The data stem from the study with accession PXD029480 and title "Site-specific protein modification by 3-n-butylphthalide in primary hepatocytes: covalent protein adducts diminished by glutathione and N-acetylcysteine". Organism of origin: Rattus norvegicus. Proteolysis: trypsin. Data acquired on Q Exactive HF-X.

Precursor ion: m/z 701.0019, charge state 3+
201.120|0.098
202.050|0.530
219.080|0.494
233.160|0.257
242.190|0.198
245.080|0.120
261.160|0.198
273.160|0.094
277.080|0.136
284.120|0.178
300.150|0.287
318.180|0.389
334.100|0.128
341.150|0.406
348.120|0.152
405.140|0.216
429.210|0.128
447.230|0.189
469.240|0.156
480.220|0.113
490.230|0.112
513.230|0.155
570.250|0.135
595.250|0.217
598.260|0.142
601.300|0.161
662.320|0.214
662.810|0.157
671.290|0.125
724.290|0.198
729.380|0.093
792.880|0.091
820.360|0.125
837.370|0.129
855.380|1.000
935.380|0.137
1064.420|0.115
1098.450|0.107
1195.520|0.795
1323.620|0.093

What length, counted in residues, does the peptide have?
20 residues long.

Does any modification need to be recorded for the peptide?
Yes. Reportable: oxidation on M2.

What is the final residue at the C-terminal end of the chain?
Leucine or isoleucine, written L/I.

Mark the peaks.
b2 at 219.080 | internal-IF at 261.160 | internal-GIF at 318.180 | b3 at 348.120 | b4 at 405.140 | internal-PSTGH at 480.220 | y4 at 513.230 | y5 at 570.250 | y12^2 at 598.260 | b6-64 at 601.300 | y13^2 at 662.320 | y6 at 671.290 | y8-18 at 837.370 | y8 at 855.380 | y11 at 1098.450 | y12 at 1195.520 | y13 at 1323.620

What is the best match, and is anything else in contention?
{"AM[+15.9949]EGIFIKPGADPSTGHDEL": "99%"}

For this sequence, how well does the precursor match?
By calculation the m/z is 701.0017, which means an error of +0.2 ppm.

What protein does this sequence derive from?
Stromal cell-derived factor 2-like 1 (Sdf2l1, D4A9Y0), residues 201 to 220.